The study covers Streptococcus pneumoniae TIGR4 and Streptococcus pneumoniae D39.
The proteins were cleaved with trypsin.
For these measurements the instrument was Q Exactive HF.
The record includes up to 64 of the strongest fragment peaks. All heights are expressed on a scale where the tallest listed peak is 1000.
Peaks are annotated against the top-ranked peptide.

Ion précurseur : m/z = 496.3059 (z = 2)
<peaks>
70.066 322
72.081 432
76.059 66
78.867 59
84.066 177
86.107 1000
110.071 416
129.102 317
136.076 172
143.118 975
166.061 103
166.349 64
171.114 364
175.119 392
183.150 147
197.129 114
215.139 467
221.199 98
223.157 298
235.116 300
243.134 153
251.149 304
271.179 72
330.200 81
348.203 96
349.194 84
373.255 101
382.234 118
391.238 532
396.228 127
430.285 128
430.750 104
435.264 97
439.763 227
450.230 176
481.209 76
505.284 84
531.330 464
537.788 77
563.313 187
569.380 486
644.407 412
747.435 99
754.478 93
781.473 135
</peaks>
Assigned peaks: 70.066 (imm. P), 110.071 (imm. H), 175.119 (y(1)), 183.150 (a(2)), 271.179 (y(2)-17), 348.203 (b(3)), 382.234 (y(7)-18^2), 391.238 (y(7)^2), 430.285 (y(4)), 439.763 (y(8)^2), 531.330 (y(5)), 644.407 (y(6)), 781.473 (y(7))
Proposed peptide: LPHLTAAIR, very strong, 99%
Modifications: none | Theoretical neutral mass: 990.5974 Da | Matched intensity: 32% | Bonds covered: 6 of 8 | Protein: Oligoendopeptidase F, putative (SPD_1571, A0A0H2ZPT7) | Location: 128-136 | Organism: Streptococcus pneumoniae | Precursor neutral mass: 990.597 Da | Stretches of unproven order: A6-I8